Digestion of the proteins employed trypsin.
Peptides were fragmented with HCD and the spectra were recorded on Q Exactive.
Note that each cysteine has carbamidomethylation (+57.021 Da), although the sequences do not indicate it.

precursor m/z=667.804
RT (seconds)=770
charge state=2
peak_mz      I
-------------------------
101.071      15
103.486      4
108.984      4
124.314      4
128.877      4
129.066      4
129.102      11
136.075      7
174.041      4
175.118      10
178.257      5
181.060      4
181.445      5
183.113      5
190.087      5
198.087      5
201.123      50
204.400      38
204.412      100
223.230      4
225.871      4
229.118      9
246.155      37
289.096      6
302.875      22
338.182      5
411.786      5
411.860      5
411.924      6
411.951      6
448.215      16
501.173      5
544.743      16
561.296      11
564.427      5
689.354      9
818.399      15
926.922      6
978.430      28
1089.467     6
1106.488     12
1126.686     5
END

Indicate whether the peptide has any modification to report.
Modifications to report: none.

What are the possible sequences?
DIQCEQLSDAR
Confidence: confident

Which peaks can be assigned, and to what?
201.12 = a2; 246.16 = y2; 978.43 = y8; 448.22 = y4; 544.74 = y9-H2O^2; 101.07 = immonium Q; 818.40 = y7; 1106.49 = y9; 561.30 = y5; 175.12 = y1; 229.12 = b2; 689.35 = y6; 289.10 = int QC

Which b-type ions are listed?
b2.

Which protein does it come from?
Ribonuclease inhibitor (Rnh1, Q91VI7), residues 4 to 14.

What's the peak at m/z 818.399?
It is y7 at m/z 818.399: the last 7 residues (EQLSDAR), charge 1+.